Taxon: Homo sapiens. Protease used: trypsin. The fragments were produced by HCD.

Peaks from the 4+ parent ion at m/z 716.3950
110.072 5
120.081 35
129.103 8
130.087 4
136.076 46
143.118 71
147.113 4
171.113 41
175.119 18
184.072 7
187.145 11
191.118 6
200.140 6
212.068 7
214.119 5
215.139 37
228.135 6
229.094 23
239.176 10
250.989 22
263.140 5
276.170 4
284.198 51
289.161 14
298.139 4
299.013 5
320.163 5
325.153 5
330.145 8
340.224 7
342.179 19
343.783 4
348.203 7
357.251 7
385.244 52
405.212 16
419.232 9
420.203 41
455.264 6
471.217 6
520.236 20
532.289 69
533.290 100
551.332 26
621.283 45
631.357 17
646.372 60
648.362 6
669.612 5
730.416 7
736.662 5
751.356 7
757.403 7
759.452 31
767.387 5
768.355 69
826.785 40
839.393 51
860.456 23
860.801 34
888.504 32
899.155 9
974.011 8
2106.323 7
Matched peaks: y4 = 533.290, a2 = 143.118, y5 = 646.372, b4 = 385.244, b3 = 284.198, y3 = 420.203, b2 = 171.113, y22 3+ = 826.785, internal LT = 215.139, y7 = 888.504, y6 = 759.452, y23 3+ = 860.456, y1 = 175.119, y2 = 289.161, internal LT-CO = 187.145, y17 2+ = 974.011, a4 = 357.251, internal PLH = 348.203, imm H = 110.072
Top candidate: GLLTPLHLAAGN[Deamidated]RDSKDTLELLLMNR - high
Formula: C124H212N36O39S
Calculated mass: 2861.5433 Da
Precursor error: +2.6 ppm
Measured neutral mass: 2861.551 Da